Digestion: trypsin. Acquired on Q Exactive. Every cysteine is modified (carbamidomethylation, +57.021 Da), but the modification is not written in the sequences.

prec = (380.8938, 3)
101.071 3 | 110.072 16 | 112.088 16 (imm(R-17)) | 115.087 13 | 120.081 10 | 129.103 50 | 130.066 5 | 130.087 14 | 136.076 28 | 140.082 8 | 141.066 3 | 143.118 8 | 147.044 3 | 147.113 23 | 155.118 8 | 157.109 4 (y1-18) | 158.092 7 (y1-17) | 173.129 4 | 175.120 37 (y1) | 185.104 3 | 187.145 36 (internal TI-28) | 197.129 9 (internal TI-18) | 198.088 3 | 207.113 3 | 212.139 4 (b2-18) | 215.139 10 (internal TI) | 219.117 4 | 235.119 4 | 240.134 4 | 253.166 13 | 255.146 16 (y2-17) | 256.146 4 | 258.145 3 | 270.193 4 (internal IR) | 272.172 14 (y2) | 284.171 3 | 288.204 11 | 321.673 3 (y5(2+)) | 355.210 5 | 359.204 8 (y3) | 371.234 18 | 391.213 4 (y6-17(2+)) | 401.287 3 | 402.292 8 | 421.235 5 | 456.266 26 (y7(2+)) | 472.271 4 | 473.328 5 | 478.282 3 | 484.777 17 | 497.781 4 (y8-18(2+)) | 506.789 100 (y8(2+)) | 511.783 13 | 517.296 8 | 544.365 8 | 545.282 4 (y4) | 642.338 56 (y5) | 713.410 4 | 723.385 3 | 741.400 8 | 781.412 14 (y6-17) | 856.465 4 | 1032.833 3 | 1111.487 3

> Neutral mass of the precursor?
1139.660 Da. Working: subtract the proton mass 1.00728 from the m/z, then multiply by 3.

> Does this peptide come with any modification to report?
No, none to report.

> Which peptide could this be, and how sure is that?
#1 KTIRPWSPR (99%)

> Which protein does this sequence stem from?
60S ribosomal protein L6 (NCU02707, Q7SH22), residues 43 to 51.

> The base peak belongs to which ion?
That peak, m/z 506.789, is y8(2+): the last 8 residues (TIRPWSPR), charge 2+.

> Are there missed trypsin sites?
1 (after K1).

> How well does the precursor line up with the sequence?
Calculated m/z: 380.8927; error: +2.8 ppm.